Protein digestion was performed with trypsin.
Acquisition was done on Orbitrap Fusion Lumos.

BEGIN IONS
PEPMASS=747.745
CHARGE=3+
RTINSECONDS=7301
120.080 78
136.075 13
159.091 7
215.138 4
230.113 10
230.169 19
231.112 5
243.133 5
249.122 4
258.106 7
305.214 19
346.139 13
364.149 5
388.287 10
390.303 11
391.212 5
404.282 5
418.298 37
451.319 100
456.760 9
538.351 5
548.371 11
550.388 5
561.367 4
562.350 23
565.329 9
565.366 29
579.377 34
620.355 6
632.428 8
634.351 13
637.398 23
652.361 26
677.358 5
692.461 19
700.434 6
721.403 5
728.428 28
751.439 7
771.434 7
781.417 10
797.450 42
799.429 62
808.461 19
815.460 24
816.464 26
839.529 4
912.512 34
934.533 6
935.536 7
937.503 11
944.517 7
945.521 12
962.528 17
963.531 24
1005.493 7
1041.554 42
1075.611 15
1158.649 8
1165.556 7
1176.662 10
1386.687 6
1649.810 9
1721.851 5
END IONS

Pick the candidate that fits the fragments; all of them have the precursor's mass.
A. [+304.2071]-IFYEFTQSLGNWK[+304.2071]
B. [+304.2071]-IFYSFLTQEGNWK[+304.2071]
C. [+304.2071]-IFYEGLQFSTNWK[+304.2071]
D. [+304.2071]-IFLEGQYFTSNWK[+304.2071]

Candidate B, [+304.2071]-IFYSFLTQEGNWK[+304.2071]. Matched b and y ions per candidate: 7 for A, 12 for B, 6 for C and 5 for D.

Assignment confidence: near certain, 99%
Fragment matches:
| m/z | ion |
|---|---|
| 451.319 | y1 |
| 637.398 | y2 |
| 751.439 | y3 |
| 808.461 | y4 |
| 937.503 | y5 |
| 418.298 | b1 |
| 565.366 | b2 |
| 728.428 | b3 |
| 815.460 | b4 |
| 962.528 | b5 |
| 1075.611 | b6 |
| 1176.662 | b7 |
| 797.450 | b4-H2O |
| 944.517 | b5-H2O |
| 1158.649 | b7-H2O |
| 390.303 | a1 |
| 700.434 | a3 |
| 934.533 | a5 |
| 215.138 | internal LT |
| 230.113 | internal TQ |
| 258.106 | internal QE |
| 120.080 | Imm-F |
| 136.075 | Imm-Y |
| 159.091 | Imm-W |
| 305.214 | tag ion |